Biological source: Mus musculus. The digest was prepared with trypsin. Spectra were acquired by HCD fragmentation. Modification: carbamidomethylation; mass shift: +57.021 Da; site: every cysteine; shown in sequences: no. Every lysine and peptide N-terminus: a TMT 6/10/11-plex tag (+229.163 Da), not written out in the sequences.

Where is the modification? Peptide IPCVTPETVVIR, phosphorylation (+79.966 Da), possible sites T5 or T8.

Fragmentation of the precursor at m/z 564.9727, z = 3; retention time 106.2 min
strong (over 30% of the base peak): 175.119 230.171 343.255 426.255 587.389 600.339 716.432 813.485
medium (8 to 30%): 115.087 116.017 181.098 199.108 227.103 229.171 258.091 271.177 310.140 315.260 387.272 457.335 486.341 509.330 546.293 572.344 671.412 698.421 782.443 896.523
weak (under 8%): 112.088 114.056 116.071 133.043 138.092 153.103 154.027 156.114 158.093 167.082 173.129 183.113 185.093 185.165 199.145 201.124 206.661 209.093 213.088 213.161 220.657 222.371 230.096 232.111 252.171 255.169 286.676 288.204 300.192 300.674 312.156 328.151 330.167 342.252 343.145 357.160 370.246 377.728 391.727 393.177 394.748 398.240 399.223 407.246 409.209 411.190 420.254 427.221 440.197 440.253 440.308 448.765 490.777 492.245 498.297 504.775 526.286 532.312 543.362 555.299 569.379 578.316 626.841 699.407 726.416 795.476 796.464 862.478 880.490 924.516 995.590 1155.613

The modification is located at T5, i.e. IPCVT[+79.9663]PETVVIR. With the modification on T5 there is a fit to y(5) at 587.389, y(6) at 716.432 and y(7) at 813.485; with it on T8 there is not.

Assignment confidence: very high
What each peak is:
m/z 112.088: immonium R-NH3
m/z 133.043: immonium C(cam)
m/z 158.093: y(1)-NH3
m/z 173.129: int(TV-CO)
m/z 175.119: y(1)
m/z 183.113: int(TV-H2O)
m/z 185.165: int(VI-CO)
m/z 199.108: int(PE-CO)
m/z 199.145: int(VV)
m/z 201.124: int(TV)
m/z 209.093: int(PE-H2O)
m/z 213.161: int(VI)
m/z 227.103: int(PE)
m/z 230.096: int(PC-CO)
m/z 230.171: tag ion
m/z 258.091: int(PC)
m/z 271.177: y(2)-NH3
m/z 288.204: y(2)
m/z 300.192: int(TVV)
m/z 310.140: int(PET-H2O)
m/z 312.156: int(ETV-H2O)
m/z 315.260: a(1)
m/z 328.151: int(PET)
m/z 330.167: int(ETV)
m/z 343.255: b(1)
m/z 357.160: int(PCV)
m/z 370.246: y(3)-NH3
m/z 387.272: y(3)
m/z 398.240: y(7)-H2O^2
m/z 407.246: y(7)^2
m/z 427.221: int(PETV)
m/z 440.308: b(2)
m/z 448.765: y(8)-H3PO4^2
m/z 486.341: y(4)
m/z 498.297: y(9)-H3PO4^2
m/z 526.286: int(PETVV)
m/z 532.312: prec-H3PO4^3
m/z 569.379: y(5)-H2O
m/z 572.344: a(3)
m/z 578.316: y(10)-H3PO4^2
m/z 587.389: y(5)
m/z 600.339: b(3)
m/z 626.841: y(11)-H3PO4^2
m/z 671.412: a(4)
m/z 698.421: y(6)-H2O
m/z 699.407: b(4)
m/z 716.432: y(6)
m/z 782.443: b(5)-H3PO4
m/z 795.476: y(7)-H2O
m/z 796.464: y(7)-NH3
m/z 813.485: y(7)
m/z 896.523: y(8)-H3PO4
m/z 995.590: y(9)-H3PO4
m/z 1155.613: y(10)-H3PO4